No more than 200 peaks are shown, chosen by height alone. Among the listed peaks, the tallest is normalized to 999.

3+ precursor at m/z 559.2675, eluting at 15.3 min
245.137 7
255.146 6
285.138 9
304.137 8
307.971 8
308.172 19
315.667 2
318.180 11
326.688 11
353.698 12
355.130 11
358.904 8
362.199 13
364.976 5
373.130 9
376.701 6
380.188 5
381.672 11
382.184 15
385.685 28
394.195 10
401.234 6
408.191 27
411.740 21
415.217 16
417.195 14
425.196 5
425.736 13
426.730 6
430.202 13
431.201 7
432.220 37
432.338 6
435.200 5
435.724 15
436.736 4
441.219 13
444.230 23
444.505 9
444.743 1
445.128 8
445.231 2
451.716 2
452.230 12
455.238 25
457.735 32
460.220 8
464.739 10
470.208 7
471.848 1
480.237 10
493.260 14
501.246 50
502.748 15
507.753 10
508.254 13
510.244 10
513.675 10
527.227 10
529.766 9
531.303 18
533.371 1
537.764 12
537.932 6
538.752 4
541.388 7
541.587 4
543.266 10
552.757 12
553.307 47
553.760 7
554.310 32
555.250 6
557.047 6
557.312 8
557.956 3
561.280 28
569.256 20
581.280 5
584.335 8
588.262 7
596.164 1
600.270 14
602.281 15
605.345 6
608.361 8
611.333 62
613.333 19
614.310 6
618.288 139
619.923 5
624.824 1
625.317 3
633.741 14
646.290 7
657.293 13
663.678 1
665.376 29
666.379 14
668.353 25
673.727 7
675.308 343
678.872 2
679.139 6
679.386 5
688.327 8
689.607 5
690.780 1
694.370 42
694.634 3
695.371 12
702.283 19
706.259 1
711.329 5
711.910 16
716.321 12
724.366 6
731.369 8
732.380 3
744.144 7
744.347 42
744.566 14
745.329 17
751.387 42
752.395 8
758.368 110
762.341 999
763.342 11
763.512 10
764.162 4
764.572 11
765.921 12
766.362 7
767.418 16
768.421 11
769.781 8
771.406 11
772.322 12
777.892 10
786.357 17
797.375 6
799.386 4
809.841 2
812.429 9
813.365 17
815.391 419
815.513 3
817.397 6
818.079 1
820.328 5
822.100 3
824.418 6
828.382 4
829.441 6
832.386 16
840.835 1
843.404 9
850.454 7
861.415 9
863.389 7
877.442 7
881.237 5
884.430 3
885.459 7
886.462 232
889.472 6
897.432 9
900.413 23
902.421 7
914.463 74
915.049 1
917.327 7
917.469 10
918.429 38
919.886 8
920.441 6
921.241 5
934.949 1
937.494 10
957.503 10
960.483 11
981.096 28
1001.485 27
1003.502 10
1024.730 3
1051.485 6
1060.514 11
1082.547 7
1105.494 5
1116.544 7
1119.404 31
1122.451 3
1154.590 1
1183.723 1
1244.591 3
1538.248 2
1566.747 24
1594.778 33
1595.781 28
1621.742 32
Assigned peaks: 432.220 y4 | 618.288 y6 +GE | 675.308 y7 +G | 762.341 y8 +S | 381.672 y8++ | 861.415 y9 +V | 918.429 y10 +G | 308.172 b3 +GIH | 455.238 b4 +F | 611.333 b6 +VG | 758.368 b7 +M[Oxidation] | 815.391 b8 +G | 408.191 b8++ | 914.463 b9 +V | 457.735 b9++ | 1001.485 b10 +S | 501.246 b10++ | 529.766 b11++ +G | 1244.591 b13 +GE | 600.270 y6-H2O | 657.293 y7-H2O | 843.404 y9-H2O | 900.413 y10-H2O | 602.281 y13-H2O++ | 744.347 y15-H2O++ | 694.370 b7-CH4SO | 751.387 b8-CH4SO | 797.375 b8-H2O | 850.454 b9-CH4SO | 937.494 b10-CH4SO | 886.462 a9 | 537.932 prec-CH4SO+++ | 285.138 internal HF | 695.371 b7-CH4SO iso1 | 752.395 b8-CH4SO iso1 | 763.342 y8 iso1
Peptide call: GIHFVGM[Oxidation]GVSGGEEGAR
ID confidence: very high
Molecular formula: C70H110N22O24S
Precursor error: +1.4 ppm
Share of listed intensity explained: 65%
Bond coverage: 9 of 16
Neutral mass: 1674.781 Da

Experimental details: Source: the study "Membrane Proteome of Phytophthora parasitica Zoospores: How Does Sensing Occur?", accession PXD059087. Sample source (organism): Phytophthora nicotianae. Sample details: material: zoospore flagella membrane fraction; time: zoospore stage; medium: V8 liquid medium, then 2% water agar for 7 days, zoospores released in water; extract: membrane-enriched (Mem-PER), SDS-PAGE gel band in-gel tryptic digest. Peptides were produced with trypsin as the protease. Data acquired on timsTOF Pro.